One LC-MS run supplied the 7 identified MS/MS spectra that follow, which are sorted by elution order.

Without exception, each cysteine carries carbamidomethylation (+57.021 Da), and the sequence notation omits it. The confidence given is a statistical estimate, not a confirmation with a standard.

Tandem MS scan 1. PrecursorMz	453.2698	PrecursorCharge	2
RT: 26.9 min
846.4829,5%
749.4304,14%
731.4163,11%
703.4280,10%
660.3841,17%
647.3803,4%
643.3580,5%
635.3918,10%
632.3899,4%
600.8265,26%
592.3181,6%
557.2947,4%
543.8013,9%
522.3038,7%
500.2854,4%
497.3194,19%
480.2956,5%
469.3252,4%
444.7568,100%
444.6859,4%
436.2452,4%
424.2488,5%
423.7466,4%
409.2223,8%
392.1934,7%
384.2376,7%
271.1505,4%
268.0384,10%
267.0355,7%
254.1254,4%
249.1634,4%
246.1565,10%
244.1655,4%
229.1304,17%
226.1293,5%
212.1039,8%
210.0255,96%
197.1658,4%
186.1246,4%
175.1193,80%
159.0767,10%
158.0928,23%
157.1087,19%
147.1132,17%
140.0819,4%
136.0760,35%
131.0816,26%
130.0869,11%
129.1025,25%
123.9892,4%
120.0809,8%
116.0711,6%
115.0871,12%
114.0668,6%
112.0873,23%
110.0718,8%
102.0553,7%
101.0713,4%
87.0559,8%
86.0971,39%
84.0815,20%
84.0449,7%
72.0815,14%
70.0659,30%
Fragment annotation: Imm-L/I 86.0971; Imm-N 87.0559; Imm-R-NH3 112.0873; Imm-Y 136.0760; y1-H2O 157.1087; y1-NH3 158.0928; y1 175.1193; y2-NH3 229.1304; y2 246.1565; b4^2 249.1634; b2-NH3 254.1254; b2 271.1505; b3 384.2376; y3-NH3 392.1934; y3 409.2223; precursor-NH3^2 444.7568; a4 469.3252; b4-NH3 480.2956; b4 497.3194; y4 522.3038; a5 632.3899; y5 635.3918; b5-NH3 643.3580; b5 660.3841; a6 703.4280; b6 731.4163; y6 749.4304
Peptide: RNLLYAR
How sure: very high, 99%
Other candidates: none
Measured neutral mass: 904.525 Da

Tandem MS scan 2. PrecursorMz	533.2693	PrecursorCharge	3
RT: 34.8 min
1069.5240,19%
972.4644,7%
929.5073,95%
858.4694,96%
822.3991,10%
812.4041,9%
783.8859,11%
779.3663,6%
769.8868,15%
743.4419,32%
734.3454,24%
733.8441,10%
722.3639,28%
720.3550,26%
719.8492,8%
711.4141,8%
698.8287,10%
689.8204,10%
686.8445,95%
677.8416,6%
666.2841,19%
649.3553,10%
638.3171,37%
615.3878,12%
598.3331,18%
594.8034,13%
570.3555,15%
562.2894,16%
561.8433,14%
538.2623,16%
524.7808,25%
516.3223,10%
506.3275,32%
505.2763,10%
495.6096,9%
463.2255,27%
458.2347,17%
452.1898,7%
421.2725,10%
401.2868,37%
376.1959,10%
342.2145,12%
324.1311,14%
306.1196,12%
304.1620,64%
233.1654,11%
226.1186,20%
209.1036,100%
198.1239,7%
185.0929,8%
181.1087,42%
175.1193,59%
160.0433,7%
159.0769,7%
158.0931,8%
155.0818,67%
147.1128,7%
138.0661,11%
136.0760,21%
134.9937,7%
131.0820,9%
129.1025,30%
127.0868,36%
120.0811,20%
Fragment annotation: a2 127.0868; b2 155.0818; y1-NH3 158.0931; y1 175.1193; a3 198.1239; b3 226.1186; y2 304.1620; y13^3 458.2347; b6-H2O 505.2763; y10^2 538.2623; y11^2 594.8034; y12^2 638.3171; y13-H2O^2 677.8416; y13^2 686.8445; y14^2 722.3639
Peptide: GPAPSLSEAGGRVDER
How sure: high, 90%
Other candidates: none
Measured neutral mass: 1596.786 Da
Probable co-eluting peptide: HADQVDLLR [z=2] - b2 209.1036; b3 324.1311; y3 401.2868; b4 452.1898; y5 615.3878; b6 666.2841; y6 743.4419; b7 779.3663; y7 858.4694; y8 929.5073

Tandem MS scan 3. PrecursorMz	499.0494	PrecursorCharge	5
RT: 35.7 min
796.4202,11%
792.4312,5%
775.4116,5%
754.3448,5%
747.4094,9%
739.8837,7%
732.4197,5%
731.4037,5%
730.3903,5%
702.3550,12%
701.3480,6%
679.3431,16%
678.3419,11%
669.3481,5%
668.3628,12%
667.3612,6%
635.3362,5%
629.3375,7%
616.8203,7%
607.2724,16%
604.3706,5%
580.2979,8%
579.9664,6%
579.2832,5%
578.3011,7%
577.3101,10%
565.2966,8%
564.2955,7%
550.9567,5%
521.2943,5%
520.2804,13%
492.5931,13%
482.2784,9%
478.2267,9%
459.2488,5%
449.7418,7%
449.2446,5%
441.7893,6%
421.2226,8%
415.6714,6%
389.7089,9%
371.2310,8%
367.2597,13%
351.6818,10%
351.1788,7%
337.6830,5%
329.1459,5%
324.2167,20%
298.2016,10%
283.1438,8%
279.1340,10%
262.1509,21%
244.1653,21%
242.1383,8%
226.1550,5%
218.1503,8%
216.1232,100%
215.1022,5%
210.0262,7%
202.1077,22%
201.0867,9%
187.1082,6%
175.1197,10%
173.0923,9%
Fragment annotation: y2-H2O 226.1550; y2 244.1653; b4 478.2267; y4 482.2784; y14^3 550.9567; y15^3 579.9664; y15^3 13C 580.2979; b5 607.2724; y5 629.3375; y6 730.3903; y12^2 739.8837; b6 754.3448; y13^2 775.4116
Peptide: KYEGEFSTAHRPVVCTFTHPK
How sure: high, 90%
Other candidates: none
Measured neutral mass: 2490.211 Da

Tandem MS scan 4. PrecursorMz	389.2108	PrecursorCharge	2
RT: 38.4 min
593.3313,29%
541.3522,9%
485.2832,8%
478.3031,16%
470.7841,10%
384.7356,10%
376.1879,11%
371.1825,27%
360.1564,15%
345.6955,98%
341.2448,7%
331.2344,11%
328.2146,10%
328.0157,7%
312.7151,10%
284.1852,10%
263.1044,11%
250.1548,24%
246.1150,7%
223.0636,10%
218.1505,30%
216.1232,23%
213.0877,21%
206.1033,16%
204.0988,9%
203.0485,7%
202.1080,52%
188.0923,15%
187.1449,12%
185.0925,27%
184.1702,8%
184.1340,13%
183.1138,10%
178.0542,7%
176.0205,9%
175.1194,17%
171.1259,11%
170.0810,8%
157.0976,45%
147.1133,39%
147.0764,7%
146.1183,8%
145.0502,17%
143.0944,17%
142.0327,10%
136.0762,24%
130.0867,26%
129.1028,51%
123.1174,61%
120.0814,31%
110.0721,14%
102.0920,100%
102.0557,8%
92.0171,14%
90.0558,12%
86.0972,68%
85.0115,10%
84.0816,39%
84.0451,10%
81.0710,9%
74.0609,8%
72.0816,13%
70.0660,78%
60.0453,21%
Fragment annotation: a1 60.0453; Imm-P 70.0660; Imm-K-NH3 84.0816; Imm-L/I 86.0972; Imm-F 120.0814; y1-H2O 129.1028; y1-NH3 130.0867; y1 147.1133; a2 157.0976; b2 185.0925; y2 218.1505; y3 331.2344; y6^2 345.6955; PDF internal 360.1564; DFL internal 376.1879; y4 478.3031; y5 593.3313
Peptide: SPDFLAK
How sure: very high, 99%
Other candidates: none
Measured neutral mass: 776.407 Da

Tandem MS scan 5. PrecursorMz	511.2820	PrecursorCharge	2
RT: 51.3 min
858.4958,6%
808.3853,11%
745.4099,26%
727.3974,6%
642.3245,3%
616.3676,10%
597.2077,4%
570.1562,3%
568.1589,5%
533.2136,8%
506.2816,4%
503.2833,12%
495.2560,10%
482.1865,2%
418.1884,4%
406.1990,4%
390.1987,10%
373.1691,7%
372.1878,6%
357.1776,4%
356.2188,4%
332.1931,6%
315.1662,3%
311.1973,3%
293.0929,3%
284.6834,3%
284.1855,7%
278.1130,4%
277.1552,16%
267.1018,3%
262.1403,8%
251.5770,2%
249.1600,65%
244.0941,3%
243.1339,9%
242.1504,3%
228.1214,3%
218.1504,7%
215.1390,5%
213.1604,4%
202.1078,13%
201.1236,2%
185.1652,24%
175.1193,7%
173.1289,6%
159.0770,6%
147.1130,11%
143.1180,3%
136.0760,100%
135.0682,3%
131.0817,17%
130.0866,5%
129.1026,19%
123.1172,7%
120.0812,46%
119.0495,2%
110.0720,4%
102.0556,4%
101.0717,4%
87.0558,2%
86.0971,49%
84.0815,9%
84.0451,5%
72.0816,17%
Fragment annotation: Imm-E-H2O 84.0451; Imm-K-NH3 84.0815; Imm-L/I 86.0971; Imm-Q 101.0717; Imm-E 102.0556; y1-H2O 129.1026; y1-NH3 130.0866; Imm-Y 136.0760; y1 147.1130; LE-CO internal 215.1390; IQ internal 242.1504; LE internal 243.1339; QD internal 244.0941; a2 249.1600; y2 262.1403; b2 277.1552; LEI internal 356.2188; IQD internal 357.1776; y3-H2O 372.1878; y3-NH3 373.1691; y3 390.1987; b3 406.1990; y4 503.2833; y5 616.3676; y6-H2O 727.3974; y6 745.4099; y7 858.4958
Peptide: YLEIIQDK
How sure: very high, 99%
Other candidates: none
Measured neutral mass: 1020.549 Da

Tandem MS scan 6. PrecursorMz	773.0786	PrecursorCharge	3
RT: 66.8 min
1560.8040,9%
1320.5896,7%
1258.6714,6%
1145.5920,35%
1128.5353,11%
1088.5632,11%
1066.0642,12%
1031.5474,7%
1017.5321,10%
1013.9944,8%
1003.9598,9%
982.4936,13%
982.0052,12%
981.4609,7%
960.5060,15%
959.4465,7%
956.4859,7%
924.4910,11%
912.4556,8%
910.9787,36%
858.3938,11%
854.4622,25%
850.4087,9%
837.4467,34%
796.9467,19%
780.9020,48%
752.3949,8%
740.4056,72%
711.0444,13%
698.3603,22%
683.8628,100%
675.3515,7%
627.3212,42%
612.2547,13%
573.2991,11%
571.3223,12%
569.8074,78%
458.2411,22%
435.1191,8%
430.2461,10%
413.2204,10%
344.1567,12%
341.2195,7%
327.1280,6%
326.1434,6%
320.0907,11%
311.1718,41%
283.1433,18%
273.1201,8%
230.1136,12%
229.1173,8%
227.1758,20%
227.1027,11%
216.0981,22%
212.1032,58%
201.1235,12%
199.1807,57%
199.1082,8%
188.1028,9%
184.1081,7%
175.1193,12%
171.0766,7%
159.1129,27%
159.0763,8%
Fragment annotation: a2 159.1129; GGT internal 216.0981; VPN internal 311.1718; y7^2 430.2461; PNVF internal 458.2411; PNVFI internal 571.3223; y11^2 573.2991; b6-NH3 627.3212; y21^3 711.0444; b7-NH3 740.4056; y15^2 752.3949; y16^2 780.9020; y17^2 837.4467; y18^2 910.9787; b20-H2O^2 956.4859; y19^2 960.5060; y20^2 1017.5321; y9 1031.5474; y21^2 1066.0642; y10 1088.5632; y11 1145.5920; y12 1258.6714; y16 1560.8040
Peptide: SVPNVFIGGTSIGGGDDTVRLQK
How sure: very high, 99%
Other candidates: none
Measured neutral mass: 2316.214 Da

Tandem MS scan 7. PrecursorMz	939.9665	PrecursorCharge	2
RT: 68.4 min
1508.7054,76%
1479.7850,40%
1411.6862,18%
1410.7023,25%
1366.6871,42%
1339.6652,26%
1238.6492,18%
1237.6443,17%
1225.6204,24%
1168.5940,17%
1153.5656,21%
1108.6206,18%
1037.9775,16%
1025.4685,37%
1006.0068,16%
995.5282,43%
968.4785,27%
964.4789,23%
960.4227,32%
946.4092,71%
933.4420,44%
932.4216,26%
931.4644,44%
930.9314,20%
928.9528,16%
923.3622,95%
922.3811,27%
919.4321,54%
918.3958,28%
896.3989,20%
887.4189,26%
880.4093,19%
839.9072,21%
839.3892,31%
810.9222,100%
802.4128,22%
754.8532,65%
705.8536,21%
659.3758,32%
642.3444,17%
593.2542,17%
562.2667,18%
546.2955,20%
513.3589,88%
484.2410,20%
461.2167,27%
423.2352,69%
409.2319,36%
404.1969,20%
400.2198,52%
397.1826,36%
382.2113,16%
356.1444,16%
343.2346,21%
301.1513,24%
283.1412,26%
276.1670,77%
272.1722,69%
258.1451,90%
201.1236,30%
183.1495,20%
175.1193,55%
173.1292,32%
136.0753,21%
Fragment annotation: a2 173.1292; y1 175.1193; b2 201.1236; b3 258.1451; y2 276.1670; PEE internal 356.1444; PEEK internal 484.2410; y5 593.2542; y12^2 754.8532; y7 839.3892; y14^2 839.9072; y8 1025.4685; y9 1153.5656; y12 1508.7054
Peptide: SIGLPEEKWFVSDDTR
How sure: very high, 99%
Other candidates: none
Measured neutral mass: 1877.918 Da
Probable co-eluting peptide: DGKVLEELGFYDPIRK [z=2] - b3 301.1513; b4 400.2198; b6 642.3444; y8 995.5282; y9 1108.6206; y12 1479.7850

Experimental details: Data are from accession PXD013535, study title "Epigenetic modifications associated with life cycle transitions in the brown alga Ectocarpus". Organism: Ectocarpus siliculosus. Conditions of this sample: strain: Ec32; material: histones from isolated nuclei; extract: acid-extracted histones, SDS-PAGE gel band, protease digest. Digestion: trypsin. Precursors were fragmented using HCD; instrument: Q Exactive HF-X.